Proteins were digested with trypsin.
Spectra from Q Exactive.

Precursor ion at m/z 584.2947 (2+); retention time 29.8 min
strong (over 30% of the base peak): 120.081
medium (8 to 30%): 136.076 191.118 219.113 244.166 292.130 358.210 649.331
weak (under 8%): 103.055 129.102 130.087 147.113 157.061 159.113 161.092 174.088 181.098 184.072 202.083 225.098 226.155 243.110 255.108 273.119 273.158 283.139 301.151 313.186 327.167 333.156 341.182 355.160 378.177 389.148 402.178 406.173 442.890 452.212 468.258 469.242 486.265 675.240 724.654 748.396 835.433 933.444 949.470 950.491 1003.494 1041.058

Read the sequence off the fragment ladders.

The precursor ion (m/z 584.2947, charge 2+) has a neutral mass of 1166.575 Da.

y ions, from the C-terminus, starting at water plus a proton (19.018):
y1 147.113: +128.095 = K
y2 244.166: +97.053 = P
y3 358.210: +114.044 = N
y4 486.265: +128.055 = Q
y5 649.331: +163.066 = Y
y6 748.396: +99.065 = V
y7 835.433: +87.037 = S
y8 949.470: +114.037 = N
The whole peptide (MH+) lies 218.11 above the last y ion, matching a gap that fits A + F (order open)

b ions, from the N-terminus, starting at a proton (1.007):
b2 219.113: +218.106 = a gap that fits A + F (order open)
b3 333.156: +114.043 = N

Result: [218.106 Da]NSVYQNPK, incomplete where a mass is shown.

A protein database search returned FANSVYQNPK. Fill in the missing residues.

Gap 218.106 -> FA (218.106)
The peptide's calculated mass is 1166.572 Da.

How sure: 99%
Annotation: 120.08 is imm. F | 129.10 is y1-H2O | 130.09 is y1-NH3 | 136.08 is imm. Y | 147.11 is y1 | 174.09 is internal NS-CO | 184.07 is internal NS-H2O | 191.12 is a2 | 202.08 is internal NS | 219.11 is b2 | 226.16 is y2-H2O | 243.11 is internal QN | 244.17 is y2 | 255.11 is internal ANS-H2O | 273.12 is internal ANS | 283.14 is internal NSV-H2O | 292.13 is internal YQ | 301.15 is internal NSV | 333.16 is b3 | 341.18 is y3-NH3 | 358.21 is y3 | 402.18 is b4-H2O | 406.17 is internal YQN | 468.26 is y4-H2O | 469.24 is y4-NH3 | 486.27 is y4 | 649.33 is y5 | 748.40 is y6 | 835.43 is y7 | 949.47 is y8 | 1003.49 is y9-NH3